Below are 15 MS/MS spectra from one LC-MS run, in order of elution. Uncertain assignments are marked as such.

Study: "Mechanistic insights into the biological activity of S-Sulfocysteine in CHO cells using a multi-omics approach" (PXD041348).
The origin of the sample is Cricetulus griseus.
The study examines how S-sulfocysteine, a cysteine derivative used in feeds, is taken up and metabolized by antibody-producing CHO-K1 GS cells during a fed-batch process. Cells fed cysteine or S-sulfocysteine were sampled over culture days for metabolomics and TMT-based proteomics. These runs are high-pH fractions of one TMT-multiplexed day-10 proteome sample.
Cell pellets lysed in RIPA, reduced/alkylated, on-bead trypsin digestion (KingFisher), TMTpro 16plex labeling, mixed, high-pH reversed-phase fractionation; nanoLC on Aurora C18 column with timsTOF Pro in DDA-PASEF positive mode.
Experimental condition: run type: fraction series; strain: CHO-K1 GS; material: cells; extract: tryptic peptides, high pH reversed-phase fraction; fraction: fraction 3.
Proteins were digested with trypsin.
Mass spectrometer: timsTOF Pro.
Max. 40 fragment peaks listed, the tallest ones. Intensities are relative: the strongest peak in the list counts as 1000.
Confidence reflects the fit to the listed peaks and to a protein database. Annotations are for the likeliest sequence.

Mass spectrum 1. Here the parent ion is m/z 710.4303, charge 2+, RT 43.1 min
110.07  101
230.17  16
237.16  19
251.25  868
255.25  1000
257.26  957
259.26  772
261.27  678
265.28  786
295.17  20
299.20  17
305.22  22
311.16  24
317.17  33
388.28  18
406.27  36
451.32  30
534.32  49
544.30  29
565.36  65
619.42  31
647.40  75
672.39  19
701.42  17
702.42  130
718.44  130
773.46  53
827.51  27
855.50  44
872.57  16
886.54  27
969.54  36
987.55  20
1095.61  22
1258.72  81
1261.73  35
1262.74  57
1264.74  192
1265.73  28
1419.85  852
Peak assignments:
  451.32 y1
  565.36 y2
  702.42 y3
  773.46 y4
  886.54 y5
  406.27 b1
  534.32 b2
  647.40 b3
  718.44 b4
  855.50 b5
  969.54 b6
  827.51 a5
  701.42 precursor-18(2+)
  1419.85 precursor
  110.07 immonium H
First choice: (tmtpro)-TQLAHNK(tmtpro)
Confidence: probable, 90%
Other possibilities: n/a
Modified residues: a TMTpro tag on the N-terminus and a TMTpro tag on K7
Calculated monoisotopic mass: 1418.8491 Da
Mass error: -2.1 ppm
Cleavages seen: 6 of 6
Residues whose order the peaks leave open: none

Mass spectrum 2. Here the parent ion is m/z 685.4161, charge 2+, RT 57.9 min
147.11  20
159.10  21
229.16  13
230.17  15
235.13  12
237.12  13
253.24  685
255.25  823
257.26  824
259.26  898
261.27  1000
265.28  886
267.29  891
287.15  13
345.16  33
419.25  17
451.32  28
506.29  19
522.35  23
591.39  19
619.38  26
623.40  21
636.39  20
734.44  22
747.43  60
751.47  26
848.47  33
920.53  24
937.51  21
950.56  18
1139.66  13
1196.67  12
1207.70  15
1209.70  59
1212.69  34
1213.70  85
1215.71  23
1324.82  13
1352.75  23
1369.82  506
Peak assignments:
  451.32 y1
  522.35 y2
  623.40 y3
  751.47 y4
  419.25 b1
  506.29 b2
  619.38 b3
  747.43 b4
  848.47 b5
  734.44 y4-17
  591.39 a3
  1369.82 precursor
First choice: (tmtpro)-NSLQTAK(tmtpro)
Confidence: probable, 90%
Other possibilities: n/a
Modified residues: a TMTpro tag on the N-terminus and a TMTpro tag on K7
Calculated monoisotopic mass: 1368.8222 Da
Mass error: -3.3 ppm
Cleavages seen: 6 of 6
Residues whose order the peaks leave open: none

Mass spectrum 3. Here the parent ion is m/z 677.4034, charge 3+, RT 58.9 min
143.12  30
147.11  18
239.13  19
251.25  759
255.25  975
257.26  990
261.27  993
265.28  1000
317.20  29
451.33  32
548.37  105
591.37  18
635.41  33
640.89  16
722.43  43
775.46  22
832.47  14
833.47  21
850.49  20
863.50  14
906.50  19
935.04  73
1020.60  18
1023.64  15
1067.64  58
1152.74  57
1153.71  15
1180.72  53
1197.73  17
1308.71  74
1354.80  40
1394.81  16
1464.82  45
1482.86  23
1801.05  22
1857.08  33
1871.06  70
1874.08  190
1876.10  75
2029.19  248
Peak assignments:
  451.33 y1
  548.37 y2
  635.41 y3
  722.43 y4
  850.49 y5
  1020.60 y7
  1067.64 b5
  1180.72 b6
  1482.86 b9
  832.47 y5-18
  833.47 y5-17
  1464.82 b9-18
First choice: (tmtpro)-K(tmtpro)SEGGIQSSPK(tmtpro)
Confidence: probable, 90%
Other possibilities: n/a
Modified residues: a TMTpro tag on the N-terminus, a TMTpro tag on K1 and a TMTpro tag on K11
Calculated monoisotopic mass: 2029.1989 Da
Mass error: -5.2 ppm
Cleavages seen: 7 of 10
From protein: NADH dehydrogenase [ubiquinone] flavoprotein 3, mitochondrial (Ndufv3, G3HLE5)
Position in protein: 40-50
Residues whose order the peaks leave open: K1-G4

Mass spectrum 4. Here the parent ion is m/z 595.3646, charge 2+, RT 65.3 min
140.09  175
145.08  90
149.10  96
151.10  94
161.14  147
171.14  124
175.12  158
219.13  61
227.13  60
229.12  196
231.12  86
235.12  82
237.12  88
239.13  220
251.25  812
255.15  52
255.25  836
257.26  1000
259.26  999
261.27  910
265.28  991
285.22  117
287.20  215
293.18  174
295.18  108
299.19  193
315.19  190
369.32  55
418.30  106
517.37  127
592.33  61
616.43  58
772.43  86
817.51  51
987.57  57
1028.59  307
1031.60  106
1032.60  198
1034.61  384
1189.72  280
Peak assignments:
  175.12 y1
  772.43 y7
  418.30 b1
  517.37 b2
  616.43 b3
  817.51 b5
  255.15 y2-17
  1189.72 precursor
First choice: (tmtpro)-IVVSNTPR
Confidence: probable, 90%
Other possibilities: n/a
Modified residues: a TMTpro tag on the N-terminus
Calculated monoisotopic mass: 1188.7151 Da
Mass error: -0.4 ppm
Cleavages seen: 5 of 7
Residues whose order the peaks leave open: S4-N5, T6-P7

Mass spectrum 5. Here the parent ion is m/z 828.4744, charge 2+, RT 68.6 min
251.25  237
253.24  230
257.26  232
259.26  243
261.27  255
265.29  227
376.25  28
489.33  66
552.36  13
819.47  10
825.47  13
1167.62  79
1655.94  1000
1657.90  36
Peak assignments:
  552.36 y2
  825.47 y5
  1167.62 y9
  376.25 b1
  489.33 b2
  819.47 precursor-18(2+)
  1655.94 precursor
First choice: (tmtpro)-AIPTGSSGETK(tmtpro)
Confidence: probable, 90%
Other possibilities: n/a
Modified residues: a TMTpro tag on the N-terminus and a TMTpro tag on K11
Calculated monoisotopic mass: 1654.9387 Da
Mass error: -2.7 ppm
Cleavages seen: 4 of 10
Residues whose order the peaks leave open: P3-S6, S7-E9, T10-K11

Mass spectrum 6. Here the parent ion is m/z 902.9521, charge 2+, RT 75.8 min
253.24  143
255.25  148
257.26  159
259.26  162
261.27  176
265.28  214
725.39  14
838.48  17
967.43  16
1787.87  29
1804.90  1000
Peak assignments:
  725.39 y3
  838.48 y4
  967.43 b5
  1804.90 precursor
First choice: (tmtpro)-C(cam)C(cam)QVDLC(cam)NK(tmtpro)
Confidence: probable, 90%
Other possibilities: n/a
Modified residues: a TMTpro tag on the N-terminus, carbamidomethylation on C1, carbamidomethylation on C2, carbamidomethylation on C7 and a TMTpro tag on K9
Calculated monoisotopic mass: 1803.8927 Da
Mass error: -1.7 ppm
Cleavages seen: 2 of 8
From protein: MAC-inhibitory protein (Cd59, A0A9J7H2U5)
Position in protein: 86-94
Residues whose order the peaks leave open: C1-D5, C7-K9

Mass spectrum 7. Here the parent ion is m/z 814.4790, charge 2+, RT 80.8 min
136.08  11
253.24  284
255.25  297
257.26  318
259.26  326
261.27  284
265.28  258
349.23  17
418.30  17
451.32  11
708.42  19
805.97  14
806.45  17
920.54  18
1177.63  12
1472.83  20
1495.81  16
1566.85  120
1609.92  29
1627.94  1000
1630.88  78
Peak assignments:
  451.32 y1
  708.42 y3
  920.54 b6
  1177.63 b8
  805.97 precursor-17(2+)
  1627.94 precursor
First choice: (tmtpro)-LSSTNLQEK(tmtpro)
Confidence: probable, 90%
Other possibilities: n/a
Modified residues: a TMTpro tag on the N-terminus and a TMTpro tag on K9
Calculated monoisotopic mass: 1626.9438 Da
Mass error: -0.2 ppm
Cleavages seen: 2 of 8
Residues whose order the peaks leave open: L1-L6, Q7-E8

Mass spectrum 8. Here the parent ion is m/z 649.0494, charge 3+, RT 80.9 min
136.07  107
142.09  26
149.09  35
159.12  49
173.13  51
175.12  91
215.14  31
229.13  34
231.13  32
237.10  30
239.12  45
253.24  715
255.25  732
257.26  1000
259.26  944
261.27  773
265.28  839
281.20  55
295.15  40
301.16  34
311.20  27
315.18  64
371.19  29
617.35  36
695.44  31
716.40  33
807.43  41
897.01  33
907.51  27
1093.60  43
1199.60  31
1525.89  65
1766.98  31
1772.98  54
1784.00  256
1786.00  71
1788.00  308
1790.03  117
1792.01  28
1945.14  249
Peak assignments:
  175.12 y1
  716.40 y6
  1093.60 y9
  1525.89 y10
  1945.14 precursor
  136.07 immonium Y
First choice: (tmtpro)-DK(tmtpro)YLTVQNTVR
Confidence: probable, 90%
Other possibilities: n/a
Modified residues: a TMTpro tag on the N-terminus and a TMTpro tag on K2
Calculated monoisotopic mass: 1944.1290 Da
Mass error: -1.3 ppm
Cleavages seen: 4 of 10
Residues whose order the peaks leave open: Y3-T5, V6-V10

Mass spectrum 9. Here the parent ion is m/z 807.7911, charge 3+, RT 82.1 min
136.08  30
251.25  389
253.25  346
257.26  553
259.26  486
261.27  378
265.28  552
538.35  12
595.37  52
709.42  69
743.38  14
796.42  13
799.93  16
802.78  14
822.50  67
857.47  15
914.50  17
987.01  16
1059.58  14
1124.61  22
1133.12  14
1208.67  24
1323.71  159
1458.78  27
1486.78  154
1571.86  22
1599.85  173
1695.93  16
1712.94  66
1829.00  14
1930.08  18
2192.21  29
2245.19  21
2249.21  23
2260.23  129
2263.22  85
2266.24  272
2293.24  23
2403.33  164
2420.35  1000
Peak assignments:
  538.35 y2
  595.37 y3
  709.42 y4
  822.50 y5
  1208.67 b6
  1323.71 b7
  1486.78 b8
  1599.85 b9
  1712.94 b10
  1695.93 b10-17
  1458.78 a8
  1571.86 a9
  136.08 immonium Y
First choice: (tmtpro)-ADK(tmtpro)NGNDYIINGSK(tmtpro)
Confidence: probable, 90%
Other possibilities: n/a
Modified residues: a TMTpro tag on the N-terminus, a TMTpro tag on K3 and a TMTpro tag on K14
Calculated monoisotopic mass: 2420.3481 Da
Mass error: +1.4 ppm
Cleavages seen: 7 of 13
Residues whose order the peaks leave open: A1-N6, S13-K14

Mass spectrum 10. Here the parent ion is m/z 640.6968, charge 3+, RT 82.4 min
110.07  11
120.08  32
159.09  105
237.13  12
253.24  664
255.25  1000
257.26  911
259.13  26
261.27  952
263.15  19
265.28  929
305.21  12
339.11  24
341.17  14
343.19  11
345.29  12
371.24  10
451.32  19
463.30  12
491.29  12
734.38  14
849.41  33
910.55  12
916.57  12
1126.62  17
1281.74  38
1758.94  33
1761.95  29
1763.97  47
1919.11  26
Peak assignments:
  451.32 y1
  491.29 b1
  734.38 b3
  849.41 b4
  463.30 a1
  159.09 immonium W
  305.21 whole tag
First choice: (tmtpro)-WQDDMGK(tmtpro)K(tmtpro)
Confidence: probable, 90%
Other possibilities: n/a
Modified residues: a TMTpro tag on the N-terminus, a TMTpro tag on K7 and a TMTpro tag on K8
Calculated monoisotopic mass: 1919.0757 Da
Mass error: -3.7 ppm
Cleavages seen: 4 of 7
From protein: Large ribosomal subunit protein uL3 (Rpl3, A0A8C2MUL9)
Position in protein: 138-145
Residues whose order the peaks leave open: Q2-D3, M5-K7

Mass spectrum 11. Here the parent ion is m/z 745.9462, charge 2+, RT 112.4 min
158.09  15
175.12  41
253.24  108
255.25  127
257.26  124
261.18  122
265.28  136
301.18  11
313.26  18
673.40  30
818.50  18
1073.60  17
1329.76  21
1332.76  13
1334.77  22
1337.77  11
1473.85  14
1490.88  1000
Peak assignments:
  175.12 y1
  673.40 y6
  1073.60 y10
  818.50 b5
  158.09 y1-17
  1490.88 precursor
First choice: (tmtpro)-IALTDNSLIAR
Confidence: probable, 90%
Other possibilities: n/a
Modified residues: a TMTpro tag on the N-terminus
Calculated monoisotopic mass: 1489.8789 Da
Mass error: -0.7 ppm
Cleavages seen: 3 of 10
Residues whose order the peaks leave open: A2-D5, N6-A10

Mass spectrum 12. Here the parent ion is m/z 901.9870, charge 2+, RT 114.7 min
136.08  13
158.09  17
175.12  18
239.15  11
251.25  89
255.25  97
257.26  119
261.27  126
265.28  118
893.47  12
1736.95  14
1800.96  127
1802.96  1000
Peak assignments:
  175.12 y1
  158.09 y1-17
  893.47 precursor-17(2+)
  1802.96 precursor
  136.08 immonium Y
First choice: (tmtpro)-YFSGPTITLENTR
Confidence: uncertain, 60%
Other possibilities: none of these [uncertain, 40%]

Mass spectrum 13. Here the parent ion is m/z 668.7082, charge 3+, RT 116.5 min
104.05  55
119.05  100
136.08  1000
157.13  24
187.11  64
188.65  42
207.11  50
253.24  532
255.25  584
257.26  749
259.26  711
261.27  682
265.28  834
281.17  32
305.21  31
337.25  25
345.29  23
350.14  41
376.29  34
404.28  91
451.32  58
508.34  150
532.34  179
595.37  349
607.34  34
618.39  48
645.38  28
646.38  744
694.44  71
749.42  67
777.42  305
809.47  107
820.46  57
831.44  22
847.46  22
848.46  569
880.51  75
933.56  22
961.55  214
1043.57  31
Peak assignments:
  451.32 y1
  508.34 y2
  595.37 y3
  694.44 y4
  809.47 y5
  880.51 y6
  1043.57 y7
  404.28 b1
  532.34 b2
  646.38 b3
  777.42 b4
  848.46 b5
  961.55 b6
  831.44 b5-17
  376.29 a1
  618.39 a3
  820.46 a5
  933.56 a6
  187.11 internal-VS
  350.14 internal-YAD
  104.05 immonium M
  136.08 immonium Y
  305.21 whole tag
First choice: (tmtpro)-VQNMALYADVSGK(tmtpro)
Confidence: secure, 99%
Other possibilities: n/a
Modified residues: a TMTpro tag on the N-terminus and a TMTpro tag on K13
Calculated monoisotopic mass: 2003.1007 Da
Mass error: +1.0 ppm
Cleavages seen: 12 of 12
Residues whose order the peaks leave open: none

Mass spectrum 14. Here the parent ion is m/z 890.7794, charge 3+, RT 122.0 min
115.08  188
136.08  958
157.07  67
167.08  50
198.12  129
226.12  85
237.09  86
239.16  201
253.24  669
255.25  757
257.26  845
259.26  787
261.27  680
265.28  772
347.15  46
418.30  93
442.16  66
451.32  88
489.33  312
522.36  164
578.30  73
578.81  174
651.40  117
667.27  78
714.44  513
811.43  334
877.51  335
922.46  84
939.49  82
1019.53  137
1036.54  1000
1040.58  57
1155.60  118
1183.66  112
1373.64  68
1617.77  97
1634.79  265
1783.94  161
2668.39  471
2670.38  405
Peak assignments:
  451.32 y1
  522.36 y2
  651.40 y3
  811.43 y4
  939.49 y5
  1036.54 y6
  418.30 b1
  489.33 b2
  714.44 b4
  877.51 b5
  1040.58 b6
  1155.60 b7
  1634.79 b11
  922.46 y5-17
  1019.53 y6-17
  1617.77 b11-17
  226.12 internal-PQ
  442.16 internal-YYD
  667.27 internal-PQYYD
  136.08 immonium Y
First choice: (tmtpro)-IAPQYYDMSNFPQC(cam)EAK(tmtpro)
Confidence: secure, 99%
Other possibilities: n/a
Modified residues: a TMTpro tag on the N-terminus, carbamidomethylation on C14 and a TMTpro tag on K17
Calculated monoisotopic mass: 2669.3115 Da
Mass error: +1.8 ppm
Cleavages seen: 12 of 16
Residues whose order the peaks leave open: P3-Q4, M8-F11

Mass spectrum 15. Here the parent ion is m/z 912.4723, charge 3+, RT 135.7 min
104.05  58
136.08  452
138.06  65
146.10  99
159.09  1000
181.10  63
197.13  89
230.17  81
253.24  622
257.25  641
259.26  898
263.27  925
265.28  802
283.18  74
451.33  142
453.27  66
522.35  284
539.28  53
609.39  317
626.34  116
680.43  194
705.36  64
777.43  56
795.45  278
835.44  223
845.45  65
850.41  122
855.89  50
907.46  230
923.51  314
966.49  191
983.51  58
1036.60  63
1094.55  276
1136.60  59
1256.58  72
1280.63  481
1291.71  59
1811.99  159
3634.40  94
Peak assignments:
  451.33 y1
  522.35 y2
  609.39 y3
  680.43 y4
  795.45 y5
  923.51 y6
  1036.60 y7
  835.44 b5
  966.49 b6
  1094.55 b7
  1280.63 b8
  104.05 immonium M
  136.08 immonium Y
  159.09 immonium W
First choice: (tmtpro)-VQDSTMQWYQQLQDASAK(tmtpro)
Confidence: secure, 99%
Other possibilities: n/a
Modified residues: a TMTpro tag on the N-terminus and a TMTpro tag on K18
Calculated monoisotopic mass: 2734.3882 Da
Mass error: +2.5 ppm
Cleavages seen: 11 of 17
Residues whose order the peaks leave open: V1-T5, Y9-Q11